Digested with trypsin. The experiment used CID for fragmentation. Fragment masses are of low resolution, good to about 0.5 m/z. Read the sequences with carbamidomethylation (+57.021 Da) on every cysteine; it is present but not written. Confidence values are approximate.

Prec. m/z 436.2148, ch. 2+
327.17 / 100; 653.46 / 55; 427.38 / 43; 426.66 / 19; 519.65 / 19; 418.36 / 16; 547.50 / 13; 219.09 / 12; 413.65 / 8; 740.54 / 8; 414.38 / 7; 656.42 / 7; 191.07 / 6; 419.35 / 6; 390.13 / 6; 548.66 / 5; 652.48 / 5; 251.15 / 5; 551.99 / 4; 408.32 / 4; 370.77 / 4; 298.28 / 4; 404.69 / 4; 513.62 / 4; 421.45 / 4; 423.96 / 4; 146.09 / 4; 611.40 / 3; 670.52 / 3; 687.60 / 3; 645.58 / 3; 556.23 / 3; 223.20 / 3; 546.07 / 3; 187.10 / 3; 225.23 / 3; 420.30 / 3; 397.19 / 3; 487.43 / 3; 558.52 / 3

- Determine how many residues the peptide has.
  The peptide has 7 residues.

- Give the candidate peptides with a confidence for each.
  MSPEEIR[+10.0083]
P(correct): 85%
Runners-up: MSPEELR[+10.0083] [15%]
Leucine and isoleucine cannot be told apart here.

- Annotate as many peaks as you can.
  - y5, 653.46
- y5²⁺, 327.17
- y6 +S, 740.54
- y6²⁺, 370.77
- b2 +MS, 219.09
- b5-H2O, 556.23

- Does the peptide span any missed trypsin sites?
  No, none.